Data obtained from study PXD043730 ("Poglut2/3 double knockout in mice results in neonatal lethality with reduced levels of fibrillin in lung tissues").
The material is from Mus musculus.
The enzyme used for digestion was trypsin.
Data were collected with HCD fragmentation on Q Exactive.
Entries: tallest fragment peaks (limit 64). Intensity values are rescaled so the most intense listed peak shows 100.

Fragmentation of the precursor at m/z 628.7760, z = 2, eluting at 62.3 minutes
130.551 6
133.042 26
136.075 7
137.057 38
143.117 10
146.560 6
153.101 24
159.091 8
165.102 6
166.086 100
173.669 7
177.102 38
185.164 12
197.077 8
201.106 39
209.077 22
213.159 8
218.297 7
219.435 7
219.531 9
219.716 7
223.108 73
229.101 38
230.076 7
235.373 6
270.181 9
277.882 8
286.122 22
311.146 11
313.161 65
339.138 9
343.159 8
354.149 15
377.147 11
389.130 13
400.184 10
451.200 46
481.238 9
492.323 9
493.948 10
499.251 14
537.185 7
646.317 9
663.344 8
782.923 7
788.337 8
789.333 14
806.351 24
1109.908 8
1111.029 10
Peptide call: VGINDFC[Carbamidomethyl]PMGF
Chance of being right: 99%
Mods: carbamidomethylation on C7; Calculated mass: 1255.5366 Da; Cleavages seen: 7 of 10; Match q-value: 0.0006; Peptide ends: one end was not made by the enzyme
Peak identities: imm(C(cam)) at 133.042 | y1 at 166.086 | y2 at 223.108 | b3 at 270.181 | int. PMG at 286.122 | int. IND at 343.159 | y3 at 354.149 | int. NDF at 377.147 | int. C[Carbamidomethyl]PM at 389.130 | int. GIND at 400.184 | y4 at 451.200 | b5-H2O at 481.238 | b5 at 499.251 | b6 at 646.317 | b7-H2O at 788.337 | b7 at 806.351